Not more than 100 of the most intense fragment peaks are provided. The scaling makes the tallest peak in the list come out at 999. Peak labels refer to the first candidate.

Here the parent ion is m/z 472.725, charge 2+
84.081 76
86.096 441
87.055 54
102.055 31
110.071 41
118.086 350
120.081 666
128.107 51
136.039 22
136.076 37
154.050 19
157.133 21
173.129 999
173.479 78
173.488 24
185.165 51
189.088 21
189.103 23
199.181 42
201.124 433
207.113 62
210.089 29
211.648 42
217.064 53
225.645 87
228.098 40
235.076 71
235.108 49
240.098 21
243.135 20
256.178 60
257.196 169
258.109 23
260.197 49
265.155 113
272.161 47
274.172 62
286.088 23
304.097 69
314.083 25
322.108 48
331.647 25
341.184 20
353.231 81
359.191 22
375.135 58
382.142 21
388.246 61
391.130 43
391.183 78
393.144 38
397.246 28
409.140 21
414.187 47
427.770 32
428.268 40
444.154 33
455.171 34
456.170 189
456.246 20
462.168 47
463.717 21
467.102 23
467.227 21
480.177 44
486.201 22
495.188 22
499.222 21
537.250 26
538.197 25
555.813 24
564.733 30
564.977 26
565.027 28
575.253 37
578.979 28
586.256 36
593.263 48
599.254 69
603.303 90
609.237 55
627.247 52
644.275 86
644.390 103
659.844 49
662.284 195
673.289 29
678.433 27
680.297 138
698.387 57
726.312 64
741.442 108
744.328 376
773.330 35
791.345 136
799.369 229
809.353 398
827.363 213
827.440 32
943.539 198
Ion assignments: 118.086 = y1, 265.155 = y2, 499.222 = y4, 586.256 = y5, 673.289 = y6, 744.328 = y7, 201.124 = b2, 272.161 = b3, 359.191 = b4, 593.263 = b6, 680.297 = b7, 827.363 = b8, 726.312 = y7-H2O, 341.184 = b4-H2O, 575.253 = b6-H2O, 662.284 = b7-H2O, 809.353 = b8-H2O, 173.129 = a2, 799.369 = a8, 463.717 = precursor-H2O²⁺, 207.113 = int. SF-CO, 217.064 = int. SM[Oxidation]-H2O, 235.076 = int. SM[Oxidation], 235.108 = int. SF, 304.097 = int. SSM[Oxidation]-H2O, 322.108 = int. SSM[Oxidation], 382.142 = int. M[Oxidation]SF, 393.144 = int. ASSM[Oxidation], 409.140 = int. SSM[Oxidation]S, 86.096 = imm. L/I, 120.081 = imm. F
Proposed peptide: SIASSM[Oxidation]SFV
Probability correct: 0.99
Modified residues: oxidation on M6; Formula: C40H65N9O15S; Theoretical neutral mass: 943.4321 Da; Source protein: Tetratricopeptide repeat protein 28 (TTC28, Q96AY4); Species: Homo sapiens; Neutral mass: 943.435 Da; Stretches of unproven order: S1-I2

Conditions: The sample was sourced from Homo sapiens. The sample: run type: fraction series; strain: SK-N-MC expressing HLA-A*02:01; material: cells; health: Ewing sarcoma; treatment: untreated; extract: HLA class I peptides (bb7.2 immunoprecipitation); fraction: 4. Enzyme field: none; sample not digested. The experiment used Orbitrap Fusion as its mass spectrometer.